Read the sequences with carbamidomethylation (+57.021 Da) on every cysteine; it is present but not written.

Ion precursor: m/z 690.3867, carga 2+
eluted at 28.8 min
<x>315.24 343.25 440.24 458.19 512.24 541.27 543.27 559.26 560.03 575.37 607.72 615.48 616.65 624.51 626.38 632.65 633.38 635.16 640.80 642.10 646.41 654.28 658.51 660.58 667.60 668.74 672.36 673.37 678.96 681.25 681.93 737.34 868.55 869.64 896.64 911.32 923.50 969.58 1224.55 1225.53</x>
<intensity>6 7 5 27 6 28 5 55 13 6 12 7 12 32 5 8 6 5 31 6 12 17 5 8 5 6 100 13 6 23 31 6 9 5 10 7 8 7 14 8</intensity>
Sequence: KIIERLDHLEN, 0.99
PTMs: none
Chemical formula: C60H102N18O19
Mass error: +1.4 ppm
Share of listed intensity explained: 21%
Bond coverage: 5 of 10
Source protein: Polypeptide N-acetylgalactosaminyltransferase 18 (GALNT18, Q6P9A2)
Residues: 61-71
Species: Homo sapiens
Neutral mass: 1378.759 Da
Order taken from the database: I2-E4, L6-D7, H8-E10
Annotated peaks: {"y4": 512.24, "y7": 896.64, "y10^2": 626.38, "b5": 640.80, "b7": 868.55, "b10^2": 624.51, "parent-H2O^2": 681.25, "b7 M+1": 869.64}

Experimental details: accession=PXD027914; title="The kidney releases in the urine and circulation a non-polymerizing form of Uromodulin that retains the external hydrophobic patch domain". The sample under study is from Homo sapiens. The sample: method: Orbitrap Fusion Lumos, chymotrypsin digest, CID. Peptides were generated by digestion with chymotrypsin. Fragmentation was carried out by CID. MS2 resolution: low (0.5 m/z tolerance).